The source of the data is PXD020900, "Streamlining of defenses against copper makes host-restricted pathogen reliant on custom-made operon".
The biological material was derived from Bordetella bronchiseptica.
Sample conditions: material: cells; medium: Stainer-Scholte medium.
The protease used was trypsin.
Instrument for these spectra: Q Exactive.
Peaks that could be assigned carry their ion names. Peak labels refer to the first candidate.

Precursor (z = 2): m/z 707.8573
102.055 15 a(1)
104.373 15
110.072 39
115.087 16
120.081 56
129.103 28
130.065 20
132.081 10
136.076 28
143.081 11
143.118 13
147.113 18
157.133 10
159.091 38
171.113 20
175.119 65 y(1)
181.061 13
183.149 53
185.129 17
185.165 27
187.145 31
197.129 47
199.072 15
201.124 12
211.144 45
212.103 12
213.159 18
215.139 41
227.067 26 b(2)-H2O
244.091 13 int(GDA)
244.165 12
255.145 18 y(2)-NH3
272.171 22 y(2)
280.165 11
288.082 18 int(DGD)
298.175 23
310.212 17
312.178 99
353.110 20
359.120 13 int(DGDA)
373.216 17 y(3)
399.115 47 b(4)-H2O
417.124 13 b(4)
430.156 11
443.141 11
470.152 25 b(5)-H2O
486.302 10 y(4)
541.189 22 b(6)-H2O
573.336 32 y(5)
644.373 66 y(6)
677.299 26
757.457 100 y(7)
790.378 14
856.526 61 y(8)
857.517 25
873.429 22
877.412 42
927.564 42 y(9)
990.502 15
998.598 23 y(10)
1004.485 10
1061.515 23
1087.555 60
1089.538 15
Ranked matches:
1. EDGDAAVIASLTPR 90%
Modified residues: none
Chemical formula: C59H99N17O23
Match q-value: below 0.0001
From protein: Transcriptional regulator, IclR family, C-terminal domain protein (L490_0708, A0ABR4RHN4)
Protein positions: 177-190
Species: Bordetella bronchiseptica
Measured neutral mass: 1413.700 Da
Likely co-fragmented peptide: LTLPLSLSYDHR, charge 2, m/z 707.89; its peaks: b(2) 215.139, y(2) 312.178, y(5) 677.299, y(7) 877.412, y(8) 990.502, y(9) 1087.555